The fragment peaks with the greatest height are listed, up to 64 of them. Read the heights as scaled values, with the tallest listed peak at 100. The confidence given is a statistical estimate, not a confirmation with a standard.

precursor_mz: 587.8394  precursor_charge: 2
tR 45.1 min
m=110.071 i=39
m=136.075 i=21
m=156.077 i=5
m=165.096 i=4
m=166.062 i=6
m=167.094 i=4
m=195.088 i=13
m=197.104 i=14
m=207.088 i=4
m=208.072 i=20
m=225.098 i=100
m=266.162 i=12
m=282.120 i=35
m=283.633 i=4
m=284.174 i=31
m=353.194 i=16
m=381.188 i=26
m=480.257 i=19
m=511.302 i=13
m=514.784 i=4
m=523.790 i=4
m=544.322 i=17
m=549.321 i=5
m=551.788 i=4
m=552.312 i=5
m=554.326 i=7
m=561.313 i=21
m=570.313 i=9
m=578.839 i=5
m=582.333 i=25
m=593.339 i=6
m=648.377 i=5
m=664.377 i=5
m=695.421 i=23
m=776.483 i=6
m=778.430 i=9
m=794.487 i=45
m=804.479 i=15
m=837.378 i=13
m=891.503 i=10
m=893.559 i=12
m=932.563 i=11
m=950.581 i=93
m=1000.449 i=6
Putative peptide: SHGVVIAGGIHK, 0.99
Formula: C52H87N17O14 | Calculated monoisotopic mass: 1173.6618 Da | Bond coverage: 10 of 11 | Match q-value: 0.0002 | From protein: Alanine--glyoxylate aminotransferase 1 (AGX1, P43567) | Location: 335-346 | Species: Saccharomyces cerevisiae | Observed mass: 1173.664 Da | Order not shown by the fragments: none
Peak assignments: {"immonium H": 110.071, "int(HG-CO)": 167.094, "int(HG)": 195.088, "a2": 197.104, "b2-H2O": 207.088, "b2": 225.098, "y2-H2O": 266.162, "b3": 282.120, "y2": 284.174, "a4": 353.194, "b4": 381.188, "b5": 480.257, "y5": 511.302, "b11++": 514.784, "y11++": 544.322, "precursor-H2O++": 578.839, "y6": 582.333, "b6": 593.339, "b7": 664.377, "y7": 695.421, "b9": 778.430, "y8": 794.487, "b10": 891.503, "y9": 893.559, "y10": 950.581}

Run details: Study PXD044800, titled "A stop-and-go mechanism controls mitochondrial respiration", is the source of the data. Organism(s): Saccharomyces cerevisiae. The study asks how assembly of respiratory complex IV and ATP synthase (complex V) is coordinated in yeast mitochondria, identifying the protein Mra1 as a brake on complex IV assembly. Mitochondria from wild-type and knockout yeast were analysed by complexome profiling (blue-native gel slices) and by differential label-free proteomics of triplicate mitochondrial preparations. The sample: material: mitochondria. The digestion used trypsin. Acquisition instrument: Orbitrap Exploris 480.